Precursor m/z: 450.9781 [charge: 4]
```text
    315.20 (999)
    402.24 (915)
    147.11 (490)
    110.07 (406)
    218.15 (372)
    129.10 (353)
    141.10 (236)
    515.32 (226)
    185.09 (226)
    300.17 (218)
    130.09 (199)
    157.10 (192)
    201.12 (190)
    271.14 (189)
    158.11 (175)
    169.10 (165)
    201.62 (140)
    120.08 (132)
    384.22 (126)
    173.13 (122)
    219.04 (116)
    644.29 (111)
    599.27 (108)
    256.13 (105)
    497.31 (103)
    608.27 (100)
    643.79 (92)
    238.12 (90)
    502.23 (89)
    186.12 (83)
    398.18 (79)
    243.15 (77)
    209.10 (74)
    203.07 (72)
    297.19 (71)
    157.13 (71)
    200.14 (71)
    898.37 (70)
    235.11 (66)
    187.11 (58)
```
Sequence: GK(+114.04)SDPYHATSGALSPAK
Est. probability: 0.99
PTMs: a diglycine remnant of ubiquitin on K2
Matched intensity: 86%
Cleavages seen: 8 of 16
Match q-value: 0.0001
Species: Homo sapiens
Order not shown by the fragments: G1-K2, S3-D4, P5-G11
Identified fragments:
```text
    315.20 (999) <y3>
    402.24 (915) <y4>
    147.11 (490) <y1>
    110.07 (406) <H immonium>
    218.15 (372) <y2>
    129.10 (353) <y1-H2O>
    141.10 (236) <internal PA-CO>
    515.32 (226) <y5>
    185.09 (226) <internal SP>
    300.17 (218) <b2>
    130.09 (199) <y1-NH3>
    157.10 (192) <internal SP-CO>
    201.12 (190) <y2-NH3>
    271.14 (189) <?>
    158.11 (175) <y3++>
    169.10 (165) <internal PA>
    201.62 (140) <y4++>
    120.08 (132) <?>
    384.22 (126) <y4-H2O>
    173.13 (122) <?>
    219.04 (116) <?>
    644.29 (111) <b12++ isotope>
    599.27 (108) <?>
    256.13 (105) <internal SPA>
    497.31 (103) <y5-H2O>
    608.27 (100) <b11++>
    643.79 (92) <b12++>
    238.12 (90) <internal SPA-H2O>
    502.23 (89) <b4>
    186.12 (83) <?>
    398.18 (79) <internal PYH>
    243.15 (77) <?>
    209.10 (74) <internal HA>
    203.07 (72) <internal SD>
    297.19 (71) <y3-H2O>
    157.13 (71) <?>
    200.14 (71) <y2-H2O>
    898.37 (70) <?>
    235.11 (66) <?>
    187.11 (58) <?>
```

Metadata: Sample organism: Homo sapiens. Sample details: strain: U2OS; material: cells; treatment: MG132 (proteasome inhibitor); dose: 10 µM; time: 4 h; medium: DMEM with 10% fetal bovine serum; extract: diGly (K-ε-GG) antibody enrichment; fraction: pool P1. Protein digestion was performed with trypsin. The peptide ions were fragmented by HCD; the mass spectrometer was Q Exactive.